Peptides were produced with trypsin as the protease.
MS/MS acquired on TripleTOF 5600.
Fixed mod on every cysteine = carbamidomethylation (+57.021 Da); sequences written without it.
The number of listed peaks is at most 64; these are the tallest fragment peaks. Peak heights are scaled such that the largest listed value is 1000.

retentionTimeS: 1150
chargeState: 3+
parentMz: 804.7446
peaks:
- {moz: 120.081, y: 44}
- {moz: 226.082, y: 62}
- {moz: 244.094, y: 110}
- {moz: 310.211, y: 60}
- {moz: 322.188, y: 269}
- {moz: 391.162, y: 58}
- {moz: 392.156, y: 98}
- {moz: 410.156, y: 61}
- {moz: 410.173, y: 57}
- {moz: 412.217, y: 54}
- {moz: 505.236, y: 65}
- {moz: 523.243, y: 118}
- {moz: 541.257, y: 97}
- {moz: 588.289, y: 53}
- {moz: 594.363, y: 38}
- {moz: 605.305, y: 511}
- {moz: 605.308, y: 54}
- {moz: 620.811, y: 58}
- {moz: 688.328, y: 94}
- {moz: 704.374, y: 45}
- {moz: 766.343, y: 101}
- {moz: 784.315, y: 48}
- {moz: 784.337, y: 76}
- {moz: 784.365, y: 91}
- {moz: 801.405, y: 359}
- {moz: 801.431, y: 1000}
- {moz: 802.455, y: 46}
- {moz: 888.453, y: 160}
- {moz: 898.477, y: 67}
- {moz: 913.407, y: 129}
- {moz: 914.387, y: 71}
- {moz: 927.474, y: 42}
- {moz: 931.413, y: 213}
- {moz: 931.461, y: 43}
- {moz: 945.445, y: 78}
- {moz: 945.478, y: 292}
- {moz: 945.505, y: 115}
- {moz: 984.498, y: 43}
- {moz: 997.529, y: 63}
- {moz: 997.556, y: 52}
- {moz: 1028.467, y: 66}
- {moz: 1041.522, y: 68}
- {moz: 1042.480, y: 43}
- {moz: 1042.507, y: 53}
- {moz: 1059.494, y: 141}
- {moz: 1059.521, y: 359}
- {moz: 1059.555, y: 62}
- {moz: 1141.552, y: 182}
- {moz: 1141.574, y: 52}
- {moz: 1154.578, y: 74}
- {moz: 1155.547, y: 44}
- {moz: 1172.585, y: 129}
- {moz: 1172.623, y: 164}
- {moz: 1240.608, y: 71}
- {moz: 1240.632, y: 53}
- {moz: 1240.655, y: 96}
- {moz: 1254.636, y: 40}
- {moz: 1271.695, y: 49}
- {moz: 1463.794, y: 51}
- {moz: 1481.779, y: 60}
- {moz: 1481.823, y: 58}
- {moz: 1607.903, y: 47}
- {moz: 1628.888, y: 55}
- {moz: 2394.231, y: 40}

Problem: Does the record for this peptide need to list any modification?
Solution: No reportable modification.

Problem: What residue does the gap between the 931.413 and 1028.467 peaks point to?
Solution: That is a gap of 97.054, so it matches proline (P) (residue mass 97.053).

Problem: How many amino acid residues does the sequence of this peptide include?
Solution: Residues: 22.

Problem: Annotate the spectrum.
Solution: [(120.081, "imm. F"), (226.082, "b2-H2O+"), (244.094, "b2+"), (310.211, "PIV internal"), (322.188, "y2+"), (391.162, "NEF internal"), (410.173, "b4-H2O+"), (412.217, "NPSI internal"), (523.243, "b5-H2O+"), (541.257, "b5+"), (588.289, "y5-NH3+"), (594.363, "PIVLNG internal"), (605.305, "y5+"), (688.328, "PSINEF internal"), (704.374, "y6+"), (766.343, "b7-H2O+"), (784.337, "b7+"), (801.431, "y7+"), (888.453, "y8+"), (913.407, "b8-H2O+"), (914.387, "b8-NH3+"), (927.474, "y9-H2O+"), (931.413, "b8+"), (945.478, "y9+"), (984.498, "y18-NH3++"), (1028.467, "b9+"), (1041.522, "y10-H2O+"), (1042.507, "y10-NH3+"), (1059.521, "y10+"), (1141.552, "b10+"), (1154.578, "y11-H2O+"), (1172.623, "y11+"), (1240.632, "b11+"), (1254.636, "y12-NH3+"), (1271.695, "y12+"), (1463.794, "y14-H2O+"), (1481.823, "y14+"), (1628.888, "y15+")]

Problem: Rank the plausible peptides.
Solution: ENPSINEFPIVLNGSPVPADFR [99%]

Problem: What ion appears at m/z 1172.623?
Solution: m/z 1172.623 is assigned as y11+, that is, the last 11 residues (LNGSPVPADFR), charge 1+.

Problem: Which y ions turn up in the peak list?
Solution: y2, y5, y6, y7, y8, y9, y10, y11, y12, y14 and y15.